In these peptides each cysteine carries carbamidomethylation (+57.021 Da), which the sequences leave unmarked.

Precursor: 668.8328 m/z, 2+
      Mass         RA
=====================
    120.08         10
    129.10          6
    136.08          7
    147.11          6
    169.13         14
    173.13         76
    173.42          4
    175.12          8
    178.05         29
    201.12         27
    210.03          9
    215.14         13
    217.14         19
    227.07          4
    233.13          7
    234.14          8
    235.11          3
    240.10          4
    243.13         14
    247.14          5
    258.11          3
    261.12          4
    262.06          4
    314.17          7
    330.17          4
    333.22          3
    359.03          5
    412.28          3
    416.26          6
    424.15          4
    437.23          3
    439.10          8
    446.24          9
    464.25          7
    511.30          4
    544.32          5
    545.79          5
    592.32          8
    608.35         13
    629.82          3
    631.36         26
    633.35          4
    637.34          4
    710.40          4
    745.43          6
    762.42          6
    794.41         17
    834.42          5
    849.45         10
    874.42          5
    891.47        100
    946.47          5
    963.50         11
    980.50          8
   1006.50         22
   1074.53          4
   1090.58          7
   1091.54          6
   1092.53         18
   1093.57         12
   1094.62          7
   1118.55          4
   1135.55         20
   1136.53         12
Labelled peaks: y1-H2O (129.10), y1 (147.11), a2 (217.14), y2 (234.14), y3 (333.22), y4-H2O (446.24), y4 (464.25), y5 (592.32), y7 (762.42), y8 (849.45), y9-NH3 (946.47), y9 (963.50), y10-H2O (1074.53), y10 (1092.53)
Leading candidate: IMENSGIQMVSK (99%)
Mods: none
Monoisotopic mass: 1335.6527 Da
Error: -1.2 ppm
Explained intensity: 17%
Bond coverage: 9 of 11
Protein match: ATPase family AAA domain-containing protein 5 (ATAD5, Q96QE3)
Species: Homo sapiens
Residues the ladder does not order: I1-M2, G6-I7

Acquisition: Sample from Homo sapiens. Sample conditions: strain: HEK293T; material: cells; genotype: 3x-FLAG empty vector; treatment: anti-FLAG pull-down; extract: anti-FLAG immunoprecipitation. The proteins had been digested by trypsin. Instrument: Orbitrap Fusion (fragmentation by HCD).